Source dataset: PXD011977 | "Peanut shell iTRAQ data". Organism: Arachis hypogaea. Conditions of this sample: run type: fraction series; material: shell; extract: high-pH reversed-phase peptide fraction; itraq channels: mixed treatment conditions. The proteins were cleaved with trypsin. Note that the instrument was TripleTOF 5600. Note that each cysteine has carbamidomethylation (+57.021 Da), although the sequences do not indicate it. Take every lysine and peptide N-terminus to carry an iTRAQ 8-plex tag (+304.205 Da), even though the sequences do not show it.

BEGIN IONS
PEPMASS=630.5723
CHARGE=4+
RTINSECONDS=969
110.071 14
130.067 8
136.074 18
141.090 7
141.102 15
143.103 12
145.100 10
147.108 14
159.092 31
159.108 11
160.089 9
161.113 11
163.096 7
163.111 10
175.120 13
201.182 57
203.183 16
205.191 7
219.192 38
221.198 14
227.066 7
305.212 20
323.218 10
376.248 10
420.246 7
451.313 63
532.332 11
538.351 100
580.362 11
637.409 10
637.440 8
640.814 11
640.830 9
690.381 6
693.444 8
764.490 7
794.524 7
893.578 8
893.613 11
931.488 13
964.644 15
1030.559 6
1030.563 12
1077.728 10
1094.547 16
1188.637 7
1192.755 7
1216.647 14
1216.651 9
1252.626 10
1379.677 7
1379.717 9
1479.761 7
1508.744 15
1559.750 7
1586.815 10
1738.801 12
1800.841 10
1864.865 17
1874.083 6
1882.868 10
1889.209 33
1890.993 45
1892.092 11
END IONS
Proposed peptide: M[+15.9949]RPPEYWVEDDGSVSK (near certain, 98%)
PTMs: oxidation on M1 | Formula: C97[13C]14H171N27[15N]2O35S | Calculated mass: 2518.2623 Da | Bond coverage: 9 of 15 | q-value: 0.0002 | Residues the ladder does not order: M1-E5, G12-S13
Fragment ions:
* 136.074 = Imm-Y
* 159.092 = Imm-W
* 305.212 = cleaved tag
* 451.313 = y1
* 538.351 = y2
* 580.362 = a2
* 637.409 = y3
* 640.830 = b7^2
* 931.488 = b5
* 1030.559 = b6-CH4SO
* 1094.547 = b6
* 1379.717 = b8
* 1508.744 = b9
* 1738.801 = b11
* 1864.865 = b13-H2O
* 1882.868 = b13